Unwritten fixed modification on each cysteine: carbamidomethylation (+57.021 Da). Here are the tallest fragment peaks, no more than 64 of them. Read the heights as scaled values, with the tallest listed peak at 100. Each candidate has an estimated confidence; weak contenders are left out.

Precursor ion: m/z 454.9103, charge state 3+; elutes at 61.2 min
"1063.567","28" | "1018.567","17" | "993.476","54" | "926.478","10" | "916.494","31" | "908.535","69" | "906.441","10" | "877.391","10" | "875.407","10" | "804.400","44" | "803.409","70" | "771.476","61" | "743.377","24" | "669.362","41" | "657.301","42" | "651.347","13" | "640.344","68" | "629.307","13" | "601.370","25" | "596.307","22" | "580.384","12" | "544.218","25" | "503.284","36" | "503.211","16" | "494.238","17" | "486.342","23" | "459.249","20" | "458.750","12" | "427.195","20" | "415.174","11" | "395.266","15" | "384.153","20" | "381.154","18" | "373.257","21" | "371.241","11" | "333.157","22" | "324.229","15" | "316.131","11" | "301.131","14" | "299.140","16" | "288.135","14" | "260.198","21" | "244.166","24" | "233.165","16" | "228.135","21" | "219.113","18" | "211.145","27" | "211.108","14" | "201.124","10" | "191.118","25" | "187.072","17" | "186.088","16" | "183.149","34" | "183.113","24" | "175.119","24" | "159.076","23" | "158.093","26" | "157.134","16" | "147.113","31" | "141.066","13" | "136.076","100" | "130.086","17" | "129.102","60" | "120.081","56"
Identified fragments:
immonium Y	136.076
y1-NH3+	158.093
y1+	175.119
a2+	299.140
y3+	373.257
a3+	427.195
y4+	486.342
y5+	601.370
y7+	771.476
b7+	877.391
y8+	908.535
Possible peptides:
1. YYQHGLDIVVR [confident]
Modified residues: none
Molecular formula: C63H95N17O17
Theoretical neutral mass: 1361.7092 Da
Precursor error: -0.1 ppm
Share of listed intensity explained: 24%
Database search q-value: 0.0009

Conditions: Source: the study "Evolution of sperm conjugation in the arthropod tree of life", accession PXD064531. Sample conditions: organism: Cuerna striata; material: spermatostyles (pooled from several males); extract: SDS-PAGE gel slice, in-gel tryptic digest; fraction: gel slice 3. The proteins were cleaved with trypsin. Instrument | Orbitrap Fusion Lumos.